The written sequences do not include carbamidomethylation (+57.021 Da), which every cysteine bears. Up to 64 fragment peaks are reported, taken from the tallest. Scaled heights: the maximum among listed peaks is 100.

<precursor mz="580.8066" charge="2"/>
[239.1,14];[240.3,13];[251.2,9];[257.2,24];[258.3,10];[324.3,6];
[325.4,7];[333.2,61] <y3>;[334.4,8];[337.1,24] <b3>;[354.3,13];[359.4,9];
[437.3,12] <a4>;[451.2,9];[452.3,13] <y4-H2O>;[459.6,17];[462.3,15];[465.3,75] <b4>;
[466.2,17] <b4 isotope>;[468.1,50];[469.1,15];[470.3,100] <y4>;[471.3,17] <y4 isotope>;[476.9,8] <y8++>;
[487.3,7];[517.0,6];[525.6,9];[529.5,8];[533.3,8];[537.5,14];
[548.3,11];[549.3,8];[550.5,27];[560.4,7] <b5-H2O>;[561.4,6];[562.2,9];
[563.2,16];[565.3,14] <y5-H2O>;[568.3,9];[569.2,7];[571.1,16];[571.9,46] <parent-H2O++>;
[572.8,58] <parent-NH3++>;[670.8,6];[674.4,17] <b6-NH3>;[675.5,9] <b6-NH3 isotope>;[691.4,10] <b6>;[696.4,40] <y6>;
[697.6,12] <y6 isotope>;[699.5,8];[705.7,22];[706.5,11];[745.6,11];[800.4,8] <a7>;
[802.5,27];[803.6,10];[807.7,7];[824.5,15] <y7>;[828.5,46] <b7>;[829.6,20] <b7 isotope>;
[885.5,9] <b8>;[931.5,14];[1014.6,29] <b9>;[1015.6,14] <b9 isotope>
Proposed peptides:
* (-17.03)-QPQQIIHGEK	0.99
Error: +0.1 ppm
Explained intensity: 58%

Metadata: The biological material was derived from Mus musculus. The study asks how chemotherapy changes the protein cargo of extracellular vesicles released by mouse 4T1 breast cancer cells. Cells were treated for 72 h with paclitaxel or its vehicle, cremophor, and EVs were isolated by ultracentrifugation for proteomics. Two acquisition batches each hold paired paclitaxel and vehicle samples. Source instrument: LTQ Orbitrap Elite. Fragment m/z values are accurate only to about 0.5.